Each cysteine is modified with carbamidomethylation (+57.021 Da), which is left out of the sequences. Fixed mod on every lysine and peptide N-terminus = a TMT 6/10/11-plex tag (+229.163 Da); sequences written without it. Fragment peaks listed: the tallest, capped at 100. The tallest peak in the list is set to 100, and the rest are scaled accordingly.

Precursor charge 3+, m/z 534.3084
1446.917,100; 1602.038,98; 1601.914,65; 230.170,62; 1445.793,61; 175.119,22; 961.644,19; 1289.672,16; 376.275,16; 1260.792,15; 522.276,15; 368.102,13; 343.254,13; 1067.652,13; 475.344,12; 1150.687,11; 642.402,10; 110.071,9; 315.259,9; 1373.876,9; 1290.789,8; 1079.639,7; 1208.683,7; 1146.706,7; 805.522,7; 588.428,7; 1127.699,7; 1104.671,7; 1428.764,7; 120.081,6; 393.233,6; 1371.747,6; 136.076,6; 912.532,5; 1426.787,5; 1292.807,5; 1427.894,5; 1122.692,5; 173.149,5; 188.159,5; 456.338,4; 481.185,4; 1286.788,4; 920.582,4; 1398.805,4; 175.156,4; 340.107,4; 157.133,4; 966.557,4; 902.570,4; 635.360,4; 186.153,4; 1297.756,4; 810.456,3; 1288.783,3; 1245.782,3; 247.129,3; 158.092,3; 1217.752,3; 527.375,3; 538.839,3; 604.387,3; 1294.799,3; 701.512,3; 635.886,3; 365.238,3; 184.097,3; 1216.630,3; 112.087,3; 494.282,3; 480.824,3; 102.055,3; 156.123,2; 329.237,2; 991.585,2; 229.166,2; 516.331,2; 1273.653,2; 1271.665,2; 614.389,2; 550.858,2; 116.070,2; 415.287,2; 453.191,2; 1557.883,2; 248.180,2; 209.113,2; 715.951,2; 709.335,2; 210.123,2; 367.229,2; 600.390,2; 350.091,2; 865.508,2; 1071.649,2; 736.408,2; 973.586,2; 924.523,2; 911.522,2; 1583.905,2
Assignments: 175.119 -> y1, 865.508 -> y5, 966.557 -> y6, 1079.639 -> y7, 1208.683 -> y8, 393.233 -> b1, 522.276 -> b2, 635.360 -> b3, 736.408 -> b4, 1150.687 -> b6, 1297.756 -> b7, 1426.787 -> b8, 158.092 -> y1-NH3, 365.238 -> a1, 494.282 -> a2, 1122.692 -> a6, 1398.805 -> a8, 102.055 -> immonium E, 112.087 -> immonium R-NH3, 120.081 -> immonium F, 136.076 -> immonium Y, 230.170 -> intact tag
Suggested sequence: YELTGKFER
Estimated confidence: 0.90
Competing matches: none close
Calculated monoisotopic mass: 1599.9026 Da; Intensity explained: 21%; Cleavages seen: 7 of 8; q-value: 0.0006; Protein match: Annexin A6 (ANXA6, P08133); Residues: 76-84; Neutral mass: 1599.903 Da

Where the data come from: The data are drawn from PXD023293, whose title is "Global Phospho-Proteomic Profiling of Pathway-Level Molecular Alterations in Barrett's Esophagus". Sample: Homo sapiens. Sample conditions: material: esophageal biopsy; multiplexed: Barrett's esophagus, paired adjacent normal and non-Barrett's control biopsies. Cleavage enzyme: trypsin. Recorded on Q Exactive HF-X. These are deconvoluted peaks, so an ion of higher charge, the precursor included, can appear at its 1+ m/z.